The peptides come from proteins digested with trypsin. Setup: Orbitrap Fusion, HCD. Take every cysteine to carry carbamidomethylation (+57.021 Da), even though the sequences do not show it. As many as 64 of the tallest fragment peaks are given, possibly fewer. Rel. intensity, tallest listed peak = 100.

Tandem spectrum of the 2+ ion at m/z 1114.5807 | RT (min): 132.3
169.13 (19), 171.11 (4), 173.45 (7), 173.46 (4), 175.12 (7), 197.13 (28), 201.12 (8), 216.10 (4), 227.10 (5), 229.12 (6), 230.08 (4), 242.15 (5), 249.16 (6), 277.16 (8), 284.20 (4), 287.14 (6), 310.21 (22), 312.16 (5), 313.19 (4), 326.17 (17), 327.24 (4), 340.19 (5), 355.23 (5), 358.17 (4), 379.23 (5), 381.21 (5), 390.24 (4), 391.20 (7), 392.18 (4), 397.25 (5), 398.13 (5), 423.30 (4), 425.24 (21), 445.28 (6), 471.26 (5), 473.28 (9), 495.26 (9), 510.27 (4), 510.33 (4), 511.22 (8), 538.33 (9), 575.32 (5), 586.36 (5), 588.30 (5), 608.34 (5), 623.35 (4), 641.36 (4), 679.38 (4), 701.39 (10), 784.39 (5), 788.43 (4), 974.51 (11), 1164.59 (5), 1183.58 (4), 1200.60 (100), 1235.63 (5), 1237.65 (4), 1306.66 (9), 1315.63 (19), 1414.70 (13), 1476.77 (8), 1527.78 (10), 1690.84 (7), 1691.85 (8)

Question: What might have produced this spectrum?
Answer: DLPVLYLVDPEWNVALSER
Assignment confidence: very high
Close rivals: none in contention

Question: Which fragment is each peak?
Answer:
169.13 int PV-28
171.11 int VA
175.12 y1
197.13 int PV
201.12 a2
227.10 int PE
229.12 b2
249.16 int LY-28
277.16 int LY
284.20 int VAL
287.14 y2-17
310.21 int LPV
312.16 int VDP
326.17 b3
390.24 int LYL
391.20 y3
397.25 a4
423.30 int LPVL
425.24 b4
473.28 int PVLY
510.33 a5
538.33 b5
575.32 y5
586.36 int PVLYL
701.39 b6
788.43 y7
974.51 y8
1183.58 y10-17
1200.60 y10
1315.63 y11
1414.70 y12
1527.78 y13
1690.84 y14
1691.85 y14 iso1

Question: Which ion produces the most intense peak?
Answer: Assignment for m/z 1200.60: y10, i.e. the last 10 residues (PEWNVALSER), charge 1+.

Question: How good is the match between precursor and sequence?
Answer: The calculated value is m/z 1114.5835, and the resulting error is -2.5 ppm.

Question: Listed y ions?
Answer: y1, y3, y5, y7, y8, y10, y11, y12, y13 and y14.

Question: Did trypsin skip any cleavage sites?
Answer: None present.